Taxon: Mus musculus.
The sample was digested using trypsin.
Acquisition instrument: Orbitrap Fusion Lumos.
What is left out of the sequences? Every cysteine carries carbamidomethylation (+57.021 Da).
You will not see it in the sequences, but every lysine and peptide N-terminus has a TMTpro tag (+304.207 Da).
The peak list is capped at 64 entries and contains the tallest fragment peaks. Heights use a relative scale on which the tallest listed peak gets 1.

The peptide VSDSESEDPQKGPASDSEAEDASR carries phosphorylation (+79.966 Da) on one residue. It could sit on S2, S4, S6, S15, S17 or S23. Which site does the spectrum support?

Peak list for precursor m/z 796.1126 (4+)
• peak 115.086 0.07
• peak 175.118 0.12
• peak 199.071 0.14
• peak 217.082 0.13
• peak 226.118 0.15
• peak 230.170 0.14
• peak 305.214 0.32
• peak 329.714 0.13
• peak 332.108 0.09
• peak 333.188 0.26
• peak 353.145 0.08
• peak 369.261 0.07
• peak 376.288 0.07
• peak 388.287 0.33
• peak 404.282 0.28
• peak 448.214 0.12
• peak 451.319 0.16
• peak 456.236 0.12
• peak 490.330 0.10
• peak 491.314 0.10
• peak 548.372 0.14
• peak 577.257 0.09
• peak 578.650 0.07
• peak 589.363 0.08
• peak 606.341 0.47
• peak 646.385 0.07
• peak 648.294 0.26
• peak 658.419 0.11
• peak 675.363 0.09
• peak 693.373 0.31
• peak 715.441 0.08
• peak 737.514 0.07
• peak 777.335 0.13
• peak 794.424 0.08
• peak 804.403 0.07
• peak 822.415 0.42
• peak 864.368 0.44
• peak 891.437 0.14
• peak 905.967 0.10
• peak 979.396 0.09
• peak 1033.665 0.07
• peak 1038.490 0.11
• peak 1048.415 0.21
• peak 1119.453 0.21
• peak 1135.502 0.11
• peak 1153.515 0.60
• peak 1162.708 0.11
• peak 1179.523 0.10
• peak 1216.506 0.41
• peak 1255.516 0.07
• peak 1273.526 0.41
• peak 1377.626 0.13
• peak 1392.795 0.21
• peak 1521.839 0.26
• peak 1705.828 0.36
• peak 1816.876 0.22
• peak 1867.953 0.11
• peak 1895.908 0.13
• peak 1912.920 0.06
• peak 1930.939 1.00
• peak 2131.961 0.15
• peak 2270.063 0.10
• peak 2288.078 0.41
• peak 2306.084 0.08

Modification site S15, peptide VSDSESEDPQKGPAS[Phospho]DSEAEDASR. For y8 at 864.368 and y9 at 979.396, S15 gives a match and placement on S17 gives none. Fits S15, not S23: y3 at 333.188, y6 at 648.294 and y8 at 864.368. b7 at 1038.490, b8 at 1153.515 and b12 at 1867.953 can be explained by S15 but not by S6.

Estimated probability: 0.99
Peak annotations:
y1 175.118
y3 333.188
y4 448.214
y5 577.257
y6 648.294
y7 777.335
y8 864.368
y9 979.396
b1 404.282
b2 491.314
b3 606.341
b4 693.373
b5 822.415
b7 1038.490
b8 1153.515
b11++ 905.967
b12 1867.953
y10-H3PO4 1048.415
y11-H3PO4 1119.453
y12-H3PO4 1216.506
y13-H3PO4 1273.526
y14-H3PO4 1705.828
y16-H3PO4 1930.939
b4-H2O 675.363
b5-H2O 804.403
b6-H2O 891.437
b8-H2O 1135.502
a1 376.288
a5 794.424
internal SE-H2O 199.071
internal SE 217.082
internal PQ 226.118
internal DSE 332.108
internal KG 490.330
internal PQK 658.419
internal PQKG 715.441
tag ion 305.214